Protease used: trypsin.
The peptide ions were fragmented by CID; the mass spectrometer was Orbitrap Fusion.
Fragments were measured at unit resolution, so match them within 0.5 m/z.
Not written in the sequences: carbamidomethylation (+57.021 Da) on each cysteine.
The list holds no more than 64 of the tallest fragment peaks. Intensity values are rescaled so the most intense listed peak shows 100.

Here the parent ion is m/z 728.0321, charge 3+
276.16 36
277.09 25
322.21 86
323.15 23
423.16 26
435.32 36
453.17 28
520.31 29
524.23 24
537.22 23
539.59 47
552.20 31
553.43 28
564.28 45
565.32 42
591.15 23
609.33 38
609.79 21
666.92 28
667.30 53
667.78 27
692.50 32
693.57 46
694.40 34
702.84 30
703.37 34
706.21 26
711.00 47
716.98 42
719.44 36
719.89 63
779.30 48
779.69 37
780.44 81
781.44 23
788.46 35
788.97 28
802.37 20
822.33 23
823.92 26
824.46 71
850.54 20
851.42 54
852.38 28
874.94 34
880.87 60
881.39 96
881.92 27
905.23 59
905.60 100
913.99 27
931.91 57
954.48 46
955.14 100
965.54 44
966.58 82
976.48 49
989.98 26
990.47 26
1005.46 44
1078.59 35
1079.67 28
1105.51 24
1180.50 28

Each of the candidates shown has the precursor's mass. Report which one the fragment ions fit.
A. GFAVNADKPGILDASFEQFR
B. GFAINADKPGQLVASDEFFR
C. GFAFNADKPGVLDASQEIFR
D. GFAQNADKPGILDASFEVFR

C = GFAFNADKPGVLDASQEIFR.

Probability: 0.99
Ion assignments: 322.21 (y2), 435.32 (y3), 564.28 (y4), 692.50 (y5), 779.30 (y6), 850.54 (y7), 965.54 (y8), 1078.59 (y9), 823.92 (y15 2+), 880.87 (y16 2+), 954.48 (y17 2+), 989.98 (y18 2+), 276.16 (b3), 423.16 (b4), 537.22 (b5), 851.42 (b8), 1005.46 (b10), 609.33 (b12 2+), 667.30 (b13 2+), 702.84 (b14 2+), 706.21 (b7-NH3), 852.38 (b8 13C), 1079.67 (y9 13C)